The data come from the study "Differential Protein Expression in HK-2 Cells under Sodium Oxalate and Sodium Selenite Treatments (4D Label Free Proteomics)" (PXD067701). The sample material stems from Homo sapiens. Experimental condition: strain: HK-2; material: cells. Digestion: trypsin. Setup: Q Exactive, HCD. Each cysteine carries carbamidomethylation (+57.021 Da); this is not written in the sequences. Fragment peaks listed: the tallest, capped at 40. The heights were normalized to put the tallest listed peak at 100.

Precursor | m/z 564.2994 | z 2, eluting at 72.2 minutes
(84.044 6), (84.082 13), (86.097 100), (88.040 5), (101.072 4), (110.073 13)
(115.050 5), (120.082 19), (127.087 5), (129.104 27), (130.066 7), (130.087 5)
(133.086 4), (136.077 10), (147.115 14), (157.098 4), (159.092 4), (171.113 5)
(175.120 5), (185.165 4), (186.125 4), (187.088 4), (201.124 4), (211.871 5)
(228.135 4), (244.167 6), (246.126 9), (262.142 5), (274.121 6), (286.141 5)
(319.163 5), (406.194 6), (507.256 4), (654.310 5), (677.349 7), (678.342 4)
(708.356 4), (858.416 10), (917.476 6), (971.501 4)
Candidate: GVLGFFSTGDK
Confidence: 0.99
Mods: none
Molecular formula: C52H78N12O16
Theoretical neutral mass: 1126.5659 Da
Precursor error: +16.3 ppm
Intensity explained: 60%
Bond coverage: 6 of 10
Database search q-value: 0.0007
Protein's organism: Homo sapiens
Specificity: one end was not made by the enzyme
Stretches of unproven order: G1-V2, G4-F5, F6-T8
Marked peaks:
(84.044 6) [?], (84.082 13) [immonium K-NH3], (86.097 100) [immonium L/I], (88.040 5) [immonium D], (101.072 4) [?], (110.073 13) [?]
(115.050 5) [?], (120.082 19) [immonium F], (127.087 5) [?], (129.104 27) [a2], (130.066 7) [?], (130.087 5) [y1-NH3]
(133.086 4) [?], (136.077 10) [?], (147.115 14) [y1], (157.098 4) [b2], (159.092 4) [?], (171.113 5) [internal LG]
(175.120 5) [?], (185.165 4) [?], (186.125 4) [?], (187.088 4) [?], (201.124 4) [?], (211.871 5) [?]
(228.135 4) [?], (244.167 6) [?], (246.126 9) [?], (262.142 5) [y2], (274.121 6) [?], (286.141 5) [?]
(319.163 5) [y3], (406.194 6) [?], (507.256 4) [?], (654.310 5) [y6], (677.349 7) [?], (678.342 4) [?]
(708.356 4) [?], (858.416 10) [y8], (917.476 6) [?], (971.501 4) [y9]